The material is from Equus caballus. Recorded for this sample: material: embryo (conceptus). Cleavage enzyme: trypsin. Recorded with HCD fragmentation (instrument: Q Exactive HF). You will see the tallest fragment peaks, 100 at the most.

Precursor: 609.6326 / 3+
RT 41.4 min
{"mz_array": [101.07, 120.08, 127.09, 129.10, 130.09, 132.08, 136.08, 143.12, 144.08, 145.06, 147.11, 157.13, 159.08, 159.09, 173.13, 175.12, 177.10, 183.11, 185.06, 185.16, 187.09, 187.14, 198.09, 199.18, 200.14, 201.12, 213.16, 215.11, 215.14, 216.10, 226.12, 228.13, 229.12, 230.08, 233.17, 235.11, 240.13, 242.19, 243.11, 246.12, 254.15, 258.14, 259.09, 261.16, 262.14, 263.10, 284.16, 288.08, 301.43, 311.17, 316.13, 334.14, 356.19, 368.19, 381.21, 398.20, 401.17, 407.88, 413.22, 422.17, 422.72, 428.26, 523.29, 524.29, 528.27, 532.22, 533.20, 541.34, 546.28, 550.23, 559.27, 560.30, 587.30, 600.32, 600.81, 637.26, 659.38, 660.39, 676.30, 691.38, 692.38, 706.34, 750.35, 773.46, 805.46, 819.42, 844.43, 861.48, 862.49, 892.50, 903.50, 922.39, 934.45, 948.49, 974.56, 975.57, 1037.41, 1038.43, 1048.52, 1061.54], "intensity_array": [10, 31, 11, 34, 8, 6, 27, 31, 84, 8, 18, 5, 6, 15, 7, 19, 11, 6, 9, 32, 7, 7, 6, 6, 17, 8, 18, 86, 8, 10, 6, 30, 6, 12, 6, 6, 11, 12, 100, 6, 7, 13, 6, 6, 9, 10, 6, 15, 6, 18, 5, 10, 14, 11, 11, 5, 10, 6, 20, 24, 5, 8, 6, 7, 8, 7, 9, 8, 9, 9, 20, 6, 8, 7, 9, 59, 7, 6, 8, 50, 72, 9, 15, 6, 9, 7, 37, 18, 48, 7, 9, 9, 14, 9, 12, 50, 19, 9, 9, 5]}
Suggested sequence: LVYSTLIDD[+57.0215]LSQC[+57.0215]DK - 80% or LVYSTLID[+57.0215]DLSQC[+57.0215]DK - 10%
The site of the modification is ambiguous.
Matched peaks for the first candidate:
147.11  y1
262.14  y2
422.17  y3
550.23  y4
637.26  y5
750.35  y6
922.39  y7
1037.41  y8
213.16  b2
129.10  y1-H2O
130.09  y1-NH3
532.22  y4-H2O
533.20  y4-NH3
546.28  b5-H2O
659.38  b6-H2O
185.16  a2
101.07  immonium Q
136.08  immonium Y